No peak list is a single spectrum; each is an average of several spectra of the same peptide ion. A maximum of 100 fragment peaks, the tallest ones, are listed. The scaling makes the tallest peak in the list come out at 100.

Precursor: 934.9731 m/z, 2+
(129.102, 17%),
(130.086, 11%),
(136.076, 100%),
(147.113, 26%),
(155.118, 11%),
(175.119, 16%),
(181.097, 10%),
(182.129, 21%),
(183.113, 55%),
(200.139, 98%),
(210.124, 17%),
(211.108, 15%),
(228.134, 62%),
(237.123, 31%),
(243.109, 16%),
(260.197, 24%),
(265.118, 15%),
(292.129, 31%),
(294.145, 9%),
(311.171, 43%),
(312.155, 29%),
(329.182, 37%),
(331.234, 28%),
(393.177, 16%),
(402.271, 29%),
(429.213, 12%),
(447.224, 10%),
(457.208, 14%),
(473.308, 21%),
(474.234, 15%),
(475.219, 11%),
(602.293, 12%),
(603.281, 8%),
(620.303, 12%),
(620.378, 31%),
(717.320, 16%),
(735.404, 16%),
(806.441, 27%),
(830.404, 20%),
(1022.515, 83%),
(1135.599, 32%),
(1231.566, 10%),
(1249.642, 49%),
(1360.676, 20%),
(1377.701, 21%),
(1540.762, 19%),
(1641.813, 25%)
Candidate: QVTYQNLSEADFAAALK
Estimated confidence: 0.99
Calculated monoisotopic mass: 1867.9316 Da | Share of listed intensity explained: 87% | Bonds covered: 14 of 16 | Protein match: Quinone oxidoreductase 2 (qorB, P39315) | Position in protein: 216-232 | Order taken from the database: Q1-V2, S8-E9
Labelled peaks: 136.08 (imm(Y)), 200.14 (a2), 1022.52 (y10), 228.13 (b2), 1249.64 (y12), 311.17 (b3-H2O), 329.18 (b3), 1135.60 (y11), 292.13 (int(YQ)), 237.12 (int(TY-CO)), 620.38 (y6), 402.27 (y4), 312.16 (b3-NH3), 331.23 (y3), 806.44 (y8), 147.11 (y1), 1641.81 (y15), 260.20 (y2), 473.31 (y5), 1377.70 (y13), 830.40 (b7-NH3), 1360.68 (y13-NH3), 1540.76 (y14), 129.10 (y1-H2O), 210.12 (b2-H2O), 243.11 (int(QN)), 735.40 (y7), 717.32 (b6-NH3), 393.18 (int(TYQ)), 265.12 (int(TY)), 474.23 (b4-H2O), 211.11 (b2-NH3), 602.29 (b5-H2O), 620.30 (b5), 130.09 (y1-NH3), 475.22 (b4-NH3), 1231.57 (b11-H2O), 603.28 (b5-NH3)

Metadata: Material from Escherichia coli was analysed. Ions fragmented via HCD.